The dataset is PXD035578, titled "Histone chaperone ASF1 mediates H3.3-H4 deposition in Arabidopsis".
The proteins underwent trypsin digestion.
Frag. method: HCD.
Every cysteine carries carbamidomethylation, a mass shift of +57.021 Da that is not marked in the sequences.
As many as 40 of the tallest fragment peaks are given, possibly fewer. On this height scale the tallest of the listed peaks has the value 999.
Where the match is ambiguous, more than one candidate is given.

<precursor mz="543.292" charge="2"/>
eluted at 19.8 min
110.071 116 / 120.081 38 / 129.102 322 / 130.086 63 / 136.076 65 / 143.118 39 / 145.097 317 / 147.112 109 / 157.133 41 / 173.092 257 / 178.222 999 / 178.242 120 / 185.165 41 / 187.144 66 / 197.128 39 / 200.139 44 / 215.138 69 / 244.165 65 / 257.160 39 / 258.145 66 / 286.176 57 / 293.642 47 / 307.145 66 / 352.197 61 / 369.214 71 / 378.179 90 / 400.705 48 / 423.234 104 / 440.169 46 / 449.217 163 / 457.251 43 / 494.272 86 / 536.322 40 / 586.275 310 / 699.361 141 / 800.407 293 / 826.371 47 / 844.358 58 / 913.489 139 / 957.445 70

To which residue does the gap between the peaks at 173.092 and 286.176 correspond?
A difference of 113.084 is observed; it matches leucine or isoleucine (L/I), residue mass 113.084.

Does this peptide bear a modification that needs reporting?
No, nothing to report.

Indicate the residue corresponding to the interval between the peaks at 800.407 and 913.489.
The match is leucine or isoleucine (L/I): gap 113.082, residue mass 113.084.

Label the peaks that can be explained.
{"y(1)": 147.112, "y(2)": 307.145, "y(3)": 378.179, "y(4)": 449.217, "y(5)": 586.275, "y(5)^2+": 293.642, "y(6)": 699.361, "y(7)": 800.407, "y(7)^2+": 400.705, "y(8)": 913.489, "y(8)^2+": 457.251, "b(2)": 173.092, "b(3)": 286.176, "y(1)-H2O": 129.102, "y(1)-NH3": 130.086, "b(4)-H2O": 369.214, "a(2)": 145.097, "int IT-CO": 187.144, "int IT-H2O": 197.128, "int IT": 215.138, "int TIH": 352.197, "int TIHA": 423.234, "int HAAC": 440.169, "imm H": 110.071}

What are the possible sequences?
TAITIHAACK - confident

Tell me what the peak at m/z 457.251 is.
At m/z 457.251 the ion is y(8)^2+, which denotes the last 8 residues (ITIHAACK), charge 2+.

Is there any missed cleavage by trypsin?
Missed cleavages: none.

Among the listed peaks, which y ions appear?
y1, y2, y3, y4, y5, y6, y7 and y8.